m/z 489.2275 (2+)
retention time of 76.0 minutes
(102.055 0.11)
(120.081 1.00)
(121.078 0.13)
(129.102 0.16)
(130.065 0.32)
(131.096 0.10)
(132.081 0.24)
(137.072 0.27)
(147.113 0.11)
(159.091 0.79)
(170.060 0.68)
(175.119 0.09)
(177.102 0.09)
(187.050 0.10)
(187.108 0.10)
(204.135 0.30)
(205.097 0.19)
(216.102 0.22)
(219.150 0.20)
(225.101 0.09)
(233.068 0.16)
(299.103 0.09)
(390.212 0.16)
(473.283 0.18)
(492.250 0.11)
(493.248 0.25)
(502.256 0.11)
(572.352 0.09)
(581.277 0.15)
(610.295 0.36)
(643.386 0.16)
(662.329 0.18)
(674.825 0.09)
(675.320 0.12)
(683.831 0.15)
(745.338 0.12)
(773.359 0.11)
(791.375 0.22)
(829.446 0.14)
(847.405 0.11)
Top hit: WENSAWGK 99%
Mass error: +0.2 ppm
Matched intensity: 27%
Bond coverage: 5 of 7
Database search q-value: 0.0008
Protein match: Large ribosomal subunit protein eL14 domain-containing protein (LOC112292808, A9SJ11)
Residues whose order the peaks leave open: N3-A5
Marked peaks: 102.055 Imm-E, 129.102 y_1-H2O, 147.113 y_1, 159.091 Imm-W, 187.108 y_2-NH3, 204.135 y_2, 390.212 y_3, 662.329 y_6, 773.359 y_7-H2O, 791.375 y_7

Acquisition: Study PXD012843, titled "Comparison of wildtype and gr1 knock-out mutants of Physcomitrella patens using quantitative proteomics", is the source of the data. Sampled organism(s): Physcomitrium patens. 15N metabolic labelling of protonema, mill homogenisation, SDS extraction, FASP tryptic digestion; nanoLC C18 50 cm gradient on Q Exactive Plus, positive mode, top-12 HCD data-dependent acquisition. Experimental condition: material: protonema; treatment: low light; mixed genotypes: wild type background (plastid roGFP2 sensor line) and gr1 knockout. Cleavage enzyme: trypsin. Peptide fragmentation: HCD.